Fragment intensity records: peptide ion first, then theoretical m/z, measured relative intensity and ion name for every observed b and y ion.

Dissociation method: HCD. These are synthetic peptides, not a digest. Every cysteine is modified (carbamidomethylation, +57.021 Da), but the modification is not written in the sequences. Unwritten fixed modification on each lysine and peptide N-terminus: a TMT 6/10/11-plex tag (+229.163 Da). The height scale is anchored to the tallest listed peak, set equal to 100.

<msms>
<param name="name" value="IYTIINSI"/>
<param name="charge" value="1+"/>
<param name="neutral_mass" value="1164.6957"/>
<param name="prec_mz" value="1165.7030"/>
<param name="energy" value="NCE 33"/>
<data>
<Peak mz="343.254" intensity="44" assignment="b1"/>
<Peak mz="506.318" intensity="42" assignment="b2"/>
<Peak mz="607.365" intensity="100" assignment="b3"/>
<Peak mz="720.449" intensity="90" assignment="b4"/>
<Peak mz="833.533" intensity="48" assignment="b5"/>
<Peak mz="947.576" intensity="27" assignment="b6"/>
<Peak mz="1034.608" intensity="8" assignment="b7"/>
</data>
</msms>

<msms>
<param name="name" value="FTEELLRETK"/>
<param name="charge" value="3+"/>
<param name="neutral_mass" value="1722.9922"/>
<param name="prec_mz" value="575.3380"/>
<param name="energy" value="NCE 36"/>
<data>
<Peak mz="239.165" intensity="3" assignment="y2²⁺"/>
<Peak mz="376.276" intensity="44" assignment="y1"/>
<Peak mz="377.239" intensity="26" assignment="b1"/>
<Peak mz="381.737" intensity="12" assignment="y4²⁺"/>
<Peak mz="438.279" intensity="7" assignment="y5²⁺"/>
<Peak mz="477.323" intensity="58" assignment="y2"/>
<Peak mz="478.286" intensity="10" assignment="b2"/>
<Peak mz="494.821" intensity="100" assignment="y6²⁺"/>
<Peak mz="559.343" intensity="62" assignment="y7²⁺"/>
<Peak mz="606.366" intensity="71" assignment="y3"/>
<Peak mz="607.329" intensity="50" assignment="b3"/>
<Peak mz="623.864" intensity="10" assignment="y8²⁺"/>
<Peak mz="624.345" intensity="15" assignment="b8²⁺"/>
<Peak mz="674.388" intensity="35" assignment="y9²⁺"/>
<Peak mz="736.371" intensity="100" assignment="b4"/>
<Peak mz="849.456" intensity="56" assignment="b5"/>
<Peak mz="875.551" intensity="1" assignment="y5"/>
<Peak mz="962.540" intensity="14" assignment="b6"/>
<Peak mz="988.635" intensity="1" assignment="y6"/>
<Peak mz="1118.641" intensity="1" assignment="b7"/>
<Peak mz="1347.768" intensity="1" assignment="y9"/>
</data>
</msms>

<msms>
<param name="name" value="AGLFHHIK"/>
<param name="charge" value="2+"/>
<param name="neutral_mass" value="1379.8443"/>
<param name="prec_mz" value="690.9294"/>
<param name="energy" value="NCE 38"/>
<data>
<Peak mz="301.207" intensity="15" assignment="b1"/>
<Peak mz="358.229" intensity="17" assignment="b2"/>
<Peak mz="376.276" intensity="100" assignment="y1"/>
<Peak mz="382.242" intensity="3" assignment="y4²⁺"/>
<Peak mz="446.753" intensity="6" assignment="b6²⁺"/>
<Peak mz="471.313" intensity="35" assignment="b3"/>
<Peak mz="489.360" intensity="54" assignment="y2"/>
<Peak mz="512.319" intensity="3" assignment="y6²⁺"/>
<Peak mz="540.829" intensity="6" assignment="y7²⁺"/>
<Peak mz="618.381" intensity="45" assignment="b4"/>
<Peak mz="626.419" intensity="59" assignment="y3"/>
<Peak mz="755.440" intensity="41" assignment="b5"/>
<Peak mz="763.478" intensity="20" assignment="y4"/>
<Peak mz="892.499" intensity="25" assignment="b6"/>
<Peak mz="910.546" intensity="9" assignment="y5"/>
<Peak mz="1005.583" intensity="10" assignment="b7"/>
<Peak mz="1023.630" intensity="5" assignment="y6"/>
<Peak mz="1080.652" intensity="7" assignment="y7"/>
</data>
</msms>

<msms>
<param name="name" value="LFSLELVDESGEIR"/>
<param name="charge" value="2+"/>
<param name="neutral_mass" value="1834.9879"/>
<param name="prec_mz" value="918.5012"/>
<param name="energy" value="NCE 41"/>
<data>
<Peak mz="175.119" intensity="85" assignment="y1"/>
<Peak mz="288.203" intensity="93" assignment="y2"/>
<Peak mz="343.254" intensity="99" assignment="b1"/>
<Peak mz="417.246" intensity="4" assignment="y3"/>
<Peak mz="474.267" intensity="11" assignment="y4"/>
<Peak mz="490.323" intensity="50" assignment="b2"/>
<Peak mz="561.299" intensity="52" assignment="y5"/>
<Peak mz="577.355" intensity="58" assignment="b3"/>
<Peak mz="690.342" intensity="100" assignment="y6"/>
<Peak mz="690.439" intensity="19" assignment="b4"/>
<Peak mz="805.369" intensity="14" assignment="y7"/>
<Peak mz="819.481" intensity="93" assignment="b5"/>
<Peak mz="932.565" intensity="36" assignment="b6"/>
<Peak mz="1017.521" intensity="20" assignment="y9"/>
<Peak mz="1031.634" intensity="10" assignment="b7"/>
<Peak mz="1259.648" intensity="8" assignment="y11"/>
<Peak mz="1275.703" intensity="3" assignment="b9"/>
<Peak mz="1346.680" intensity="15" assignment="y12"/>
<Peak mz="1362.735" intensity="1" assignment="b10"/>
<Peak mz="1419.757" intensity="1" assignment="b11"/>
<Peak mz="1493.748" intensity="16" assignment="y13"/>
<Peak mz="1548.799" intensity="2" assignment="b12"/>
</data>
</msms>

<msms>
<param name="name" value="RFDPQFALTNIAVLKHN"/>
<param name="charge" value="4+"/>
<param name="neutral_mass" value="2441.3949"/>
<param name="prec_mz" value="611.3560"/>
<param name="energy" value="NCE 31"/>
<data>
<Peak mz="133.061" intensity="1" assignment="y1"/>
<Peak mz="270.120" intensity="9" assignment="y2"/>
<Peak mz="314.192" intensity="2" assignment="y3²⁺"/>
<Peak mz="324.687" intensity="100" assignment="b3²⁺"/>
<Peak mz="370.734" intensity="5" assignment="y4²⁺"/>
<Peak mz="420.269" intensity="3" assignment="y5²⁺"/>
<Peak mz="437.243" intensity="1" assignment="b5²⁺"/>
<Peak mz="455.787" intensity="2" assignment="y6²⁺"/>
<Peak mz="510.777" intensity="1" assignment="b6²⁺"/>
<Peak mz="546.295" intensity="4" assignment="b7²⁺"/>
<Peak mz="599.019" intensity="2" assignment="y14³⁺"/>
<Peak mz="602.837" intensity="5" assignment="b8²⁺"/>
<Peak mz="627.378" intensity="7" assignment="y3"/>
<Peak mz="648.367" intensity="4" assignment="b3"/>
<Peak mz="653.361" intensity="5" assignment="b9²⁺"/>
<Peak mz="710.383" intensity="26" assignment="b10²⁺"/>
<Peak mz="711.935" intensity="1" assignment="y11²⁺"/>
<Peak mz="725.101" intensity="11" assignment="b15³⁺"/>
<Peak mz="740.462" intensity="7" assignment="y4"/>
<Peak mz="766.925" intensity="10" assignment="b11²⁺"/>
<Peak mz="785.469" intensity="3" assignment="y12²⁺"/>
<Peak mz="802.443" intensity="10" assignment="b12²⁺"/>
<Peak mz="839.530" intensity="4" assignment="y5"/>
<Peak mz="851.978" intensity="3" assignment="b13²⁺"/>
<Peak mz="898.025" intensity="15" assignment="y14²⁺"/>
<Peak mz="910.567" intensity="4" assignment="y6"/>
</data>
</msms>

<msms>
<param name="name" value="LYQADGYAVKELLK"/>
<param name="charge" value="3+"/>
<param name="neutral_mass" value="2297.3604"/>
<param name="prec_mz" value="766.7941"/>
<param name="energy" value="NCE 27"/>
<data>
<Peak mz="343.254" intensity="18" assignment="b1"/>
<Peak mz="376.276" intensity="20" assignment="y1"/>
<Peak mz="489.360" intensity="12" assignment="y2"/>
<Peak mz="506.318" intensity="6" assignment="b2"/>
<Peak mz="544.876" intensity="11" assignment="y5²⁺"/>
<Peak mz="594.410" intensity="7" assignment="y6²⁺"/>
<Peak mz="602.444" intensity="10" assignment="y3"/>
<Peak mz="629.929" intensity="6" assignment="y7²⁺"/>
<Peak mz="634.376" intensity="5" assignment="b3"/>
<Peak mz="731.486" intensity="13" assignment="y4"/>
<Peak mz="739.971" intensity="100" assignment="y9²⁺"/>
<Peak mz="784.448" intensity="17" assignment="b10²⁺"/>
<Peak mz="797.484" intensity="12" assignment="y10²⁺"/>
<Peak mz="820.440" intensity="40" assignment="b5"/>
<Peak mz="833.003" intensity="8" assignment="y11²⁺"/>
<Peak mz="848.969" intensity="18" assignment="b11²⁺"/>
<Peak mz="897.032" intensity="7" assignment="y12²⁺"/>
<Peak mz="905.511" intensity="13" assignment="b12²⁺"/>
<Peak mz="962.053" intensity="14" assignment="b13²⁺"/>
<Peak mz="978.564" intensity="23" assignment="y13²⁺"/>
</data>
</msms>

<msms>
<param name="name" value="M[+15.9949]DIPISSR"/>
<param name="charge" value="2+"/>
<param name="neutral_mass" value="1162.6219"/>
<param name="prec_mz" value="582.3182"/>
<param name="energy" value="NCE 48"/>
<data>
<Peak mz="175.119" intensity="71" assignment="y1"/>
<Peak mz="262.151" intensity="16" assignment="y2"/>
<Peak mz="280.164" intensity="15" assignment="y5²⁺"/>
<Peak mz="349.183" intensity="14" assignment="y3"/>
<Peak mz="462.267" intensity="9" assignment="y4"/>
<Peak mz="492.233" intensity="21" assignment="b2"/>
<Peak mz="559.320" intensity="35" assignment="y5"/>
<Peak mz="605.317" intensity="11" assignment="b3"/>
<Peak mz="672.404" intensity="100" assignment="y6"/>
<Peak mz="787.431" intensity="22" assignment="y7"/>
</data>
</msms>